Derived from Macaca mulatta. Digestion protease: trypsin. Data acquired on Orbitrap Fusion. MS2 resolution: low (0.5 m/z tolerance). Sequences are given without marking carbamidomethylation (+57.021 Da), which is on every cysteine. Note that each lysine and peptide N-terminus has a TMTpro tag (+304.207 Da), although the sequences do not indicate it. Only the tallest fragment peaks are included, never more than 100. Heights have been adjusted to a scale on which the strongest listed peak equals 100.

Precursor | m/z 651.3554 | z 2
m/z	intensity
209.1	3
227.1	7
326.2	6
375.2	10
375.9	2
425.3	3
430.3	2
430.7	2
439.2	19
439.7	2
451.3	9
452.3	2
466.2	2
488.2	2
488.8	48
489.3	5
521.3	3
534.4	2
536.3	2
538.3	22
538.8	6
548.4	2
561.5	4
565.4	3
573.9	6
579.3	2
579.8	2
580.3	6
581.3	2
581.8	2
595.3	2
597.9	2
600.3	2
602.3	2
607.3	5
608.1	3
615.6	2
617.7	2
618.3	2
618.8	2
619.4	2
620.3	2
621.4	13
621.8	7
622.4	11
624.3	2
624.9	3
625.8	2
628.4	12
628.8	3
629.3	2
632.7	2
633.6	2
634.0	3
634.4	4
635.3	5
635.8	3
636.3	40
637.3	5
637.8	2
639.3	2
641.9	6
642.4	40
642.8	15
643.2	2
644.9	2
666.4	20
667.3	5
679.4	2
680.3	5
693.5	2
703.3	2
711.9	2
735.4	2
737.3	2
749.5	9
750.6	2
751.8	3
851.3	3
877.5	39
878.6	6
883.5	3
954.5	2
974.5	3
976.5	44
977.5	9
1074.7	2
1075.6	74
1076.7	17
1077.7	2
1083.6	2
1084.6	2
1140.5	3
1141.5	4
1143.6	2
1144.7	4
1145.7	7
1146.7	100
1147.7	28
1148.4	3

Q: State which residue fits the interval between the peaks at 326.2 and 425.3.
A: The match is valine (V): gap 99.1, residue mass 99.1.

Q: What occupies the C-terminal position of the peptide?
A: Histidine, i.e. H.

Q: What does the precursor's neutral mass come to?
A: The expression (m/z − 1.00728) × 2 evaluates to 1300.696 Da.

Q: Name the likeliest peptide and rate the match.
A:
1) SEDLQVVAH	99%

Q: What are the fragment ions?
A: y2-H2O at 209.1, y2 at 227.1, y3 at 326.2, y4 at 425.3, b2 at 521.3, y5-NH3 at 536.3, b3-H2O at 618.3, b3 at 636.3, b3 13C at 637.3, precursor-H2O++ at 642.4, y6 at 666.4, y6 13C at 667.3, b4 at 749.5, b4 13C at 750.6, b5 at 877.5, b5 13C at 878.6, b6 at 976.5, b6 13C at 977.5, b7 at 1075.6, b7 13C at 1076.7, b8 at 1146.7, b8 13C at 1147.7